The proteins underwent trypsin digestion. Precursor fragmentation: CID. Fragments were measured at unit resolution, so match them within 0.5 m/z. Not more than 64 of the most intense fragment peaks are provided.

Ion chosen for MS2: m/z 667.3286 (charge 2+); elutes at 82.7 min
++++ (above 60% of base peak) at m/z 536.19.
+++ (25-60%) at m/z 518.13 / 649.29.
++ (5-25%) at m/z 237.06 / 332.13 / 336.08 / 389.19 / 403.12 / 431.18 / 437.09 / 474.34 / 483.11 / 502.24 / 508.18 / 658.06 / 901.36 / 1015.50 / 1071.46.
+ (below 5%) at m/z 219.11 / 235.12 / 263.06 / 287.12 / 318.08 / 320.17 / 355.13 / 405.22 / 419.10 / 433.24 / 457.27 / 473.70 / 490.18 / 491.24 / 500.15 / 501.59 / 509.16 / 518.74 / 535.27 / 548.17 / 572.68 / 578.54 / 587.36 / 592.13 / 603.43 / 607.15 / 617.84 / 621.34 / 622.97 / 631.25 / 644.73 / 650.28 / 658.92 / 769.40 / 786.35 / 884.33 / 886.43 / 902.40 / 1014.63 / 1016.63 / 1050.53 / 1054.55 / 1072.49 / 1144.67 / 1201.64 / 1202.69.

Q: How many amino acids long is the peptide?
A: Length: 12 residues.

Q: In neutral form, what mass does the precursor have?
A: First m/z − 1.00728, then × 2: 1332.643 Da.

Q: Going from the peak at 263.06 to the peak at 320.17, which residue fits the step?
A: The two peaks differ by 57.11; this matches glycine (G), residue mass 57.02.

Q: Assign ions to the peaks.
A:
m/z 235.12: a2
m/z 263.06: b2
m/z 320.17: b3
m/z 405.22: a4
m/z 431.18: y4-NH3
m/z 433.24: b4
m/z 536.19: y10++
m/z 548.17: b5
m/z 617.84: y11++
m/z 769.40: y7-NH3
m/z 786.35: y7
m/z 884.33: y8-NH3
m/z 886.43: b8
m/z 901.36: y8
m/z 902.40: y8 13C
m/z 1015.50: b9
m/z 1016.63: b9 13C
m/z 1071.46: y10
m/z 1072.49: y10 13C
m/z 1144.67: b10
m/z 1201.64: b11
m/z 1202.69: b11 13C

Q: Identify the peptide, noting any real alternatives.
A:
- VYGIDKPLEEGN (confidence 90%)

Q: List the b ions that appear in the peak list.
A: b2, b3, b4, b5, b8, b9, b10 and b11.

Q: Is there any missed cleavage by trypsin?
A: Missed sites: 0.